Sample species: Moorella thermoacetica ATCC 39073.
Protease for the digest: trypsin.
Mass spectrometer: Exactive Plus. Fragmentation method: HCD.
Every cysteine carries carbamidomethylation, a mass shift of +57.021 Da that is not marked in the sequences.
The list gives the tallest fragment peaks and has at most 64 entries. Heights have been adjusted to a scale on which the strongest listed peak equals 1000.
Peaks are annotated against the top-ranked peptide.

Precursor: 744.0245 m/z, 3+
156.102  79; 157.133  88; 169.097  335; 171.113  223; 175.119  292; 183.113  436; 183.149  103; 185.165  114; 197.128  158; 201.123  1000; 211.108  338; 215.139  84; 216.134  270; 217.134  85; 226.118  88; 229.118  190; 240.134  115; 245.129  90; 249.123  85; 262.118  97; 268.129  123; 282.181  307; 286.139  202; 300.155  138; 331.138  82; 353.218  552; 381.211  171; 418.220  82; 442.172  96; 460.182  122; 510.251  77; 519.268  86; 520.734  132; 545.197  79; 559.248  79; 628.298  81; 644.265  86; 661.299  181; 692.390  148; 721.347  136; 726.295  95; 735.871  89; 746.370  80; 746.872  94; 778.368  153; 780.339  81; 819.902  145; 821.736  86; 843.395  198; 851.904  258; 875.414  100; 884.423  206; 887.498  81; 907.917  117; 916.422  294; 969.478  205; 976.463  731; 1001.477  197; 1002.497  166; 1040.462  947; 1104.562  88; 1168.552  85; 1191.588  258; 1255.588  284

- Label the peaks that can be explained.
  m/z 175.12: y1 +R
m/z 418.22: y3 +GW
m/z 519.27: y4 +T
m/z 780.34: y6 +NM[Oxidation]
m/z 1040.46: y8 +PY
m/z 520.73: y8++
m/z 1168.55: y9 +K
m/z 1255.59: y10 +S
m/z 628.30: y10++
m/z 721.35: y12++ +SV
m/z 778.37: y13++ +N
m/z 851.90: y14++ +F
m/z 916.42: y15++ +E
m/z 1001.48: y17++ +GI
m/z 229.12: b2 +EV
m/z 286.14: b3 +G
m/z 976.46: y8-CH4SO
m/z 1104.56: y9-CH4SO
m/z 1191.59: y10-CH4SO
m/z 746.37: y13-CH4SO++
m/z 819.90: y14-CH4SO++
m/z 843.40: y14-NH3++
m/z 884.42: y15-CH4SO++
m/z 907.92: y15-NH3++
m/z 969.48: y17-CH4SO++
m/z 211.11: b2-H2O
m/z 268.13: b3-H2O
m/z 381.21: b4-H2O
m/z 510.25: b5-H2O
m/z 201.12: a2
m/z 171.11: internal GI
m/z 216.13: internal SK
m/z 262.12: internal FN
m/z 300.16: internal GIE
m/z 746.87: y13-CH4SO++ M+1

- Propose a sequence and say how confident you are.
  EVGIEFNSVSKPYNM[Oxidation]TGWR
Confidence: 99%

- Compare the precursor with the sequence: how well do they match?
  Taking 744.0248 as the calculated m/z, the error equals -0.4 ppm.